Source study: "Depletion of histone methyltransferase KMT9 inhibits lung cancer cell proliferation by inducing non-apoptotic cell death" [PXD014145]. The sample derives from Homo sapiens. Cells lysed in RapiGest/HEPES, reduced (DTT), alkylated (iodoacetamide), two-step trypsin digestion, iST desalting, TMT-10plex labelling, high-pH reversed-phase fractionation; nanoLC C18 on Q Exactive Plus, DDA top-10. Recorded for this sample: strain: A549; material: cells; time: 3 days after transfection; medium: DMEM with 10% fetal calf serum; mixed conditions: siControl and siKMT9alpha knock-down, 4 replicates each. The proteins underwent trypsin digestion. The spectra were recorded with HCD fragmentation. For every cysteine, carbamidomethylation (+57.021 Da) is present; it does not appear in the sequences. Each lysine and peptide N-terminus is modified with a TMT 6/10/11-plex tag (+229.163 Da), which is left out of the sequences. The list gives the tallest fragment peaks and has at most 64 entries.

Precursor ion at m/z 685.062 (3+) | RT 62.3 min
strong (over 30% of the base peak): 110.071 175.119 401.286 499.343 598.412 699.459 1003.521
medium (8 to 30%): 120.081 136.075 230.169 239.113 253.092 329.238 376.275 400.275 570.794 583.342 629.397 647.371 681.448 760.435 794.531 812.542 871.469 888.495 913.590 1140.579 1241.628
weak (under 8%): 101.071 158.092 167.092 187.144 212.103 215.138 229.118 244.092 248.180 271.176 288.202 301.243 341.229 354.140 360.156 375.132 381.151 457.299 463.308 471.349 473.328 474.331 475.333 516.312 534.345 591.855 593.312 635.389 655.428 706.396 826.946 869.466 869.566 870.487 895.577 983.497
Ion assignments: 175.119 (y1); 288.202 (y2); 401.286 (y3); 516.312 (y4); 629.397 (y5); 760.435 (y6); 888.495 (y7); 1003.521 (y8); 1140.579 (y9); 570.794 (y9++); 1241.628 (y10); 329.238 (b1); 400.275 (b2); 499.343 (b3); 598.412 (b4); 699.459 (b5); 812.542 (b6); 913.590 (b7); 583.342 (b9++); 647.371 (b10++); 826.946 (b13++); 158.092 (y1-NH3); 271.176 (y2-NH3); 870.487 (y7-H2O); 871.469 (y7-NH3); 681.448 (b5-H2O); 794.531 (b6-H2O); 895.577 (b7-H2O); 301.243 (a1); 471.349 (a3); 187.144 (int TL-CO); 215.138 (int TL); 229.118 (int ID); 239.113 (int TH); 244.092 (int DQ); 253.092 (int HD); 354.140 (int THD); 360.156 (int MID); 375.132 (int DQM); 381.151 (int HDQ); 101.071 (immonium Q); 110.071 (immonium H); 230.169 (cleaved tag)
Peptide matches:
  VAVVTLTHDQMIDLLR	very high
PTMs: only the fixed ones
Elemental formula: C88[13C]4H158N23[15N]O26S
Monoisotopic mass: 2052.1604 Da
Matched intensity: 85%
Species: Homo sapiens
Observed mass: 2052.164 Da
Order not fixed by the main ion series: none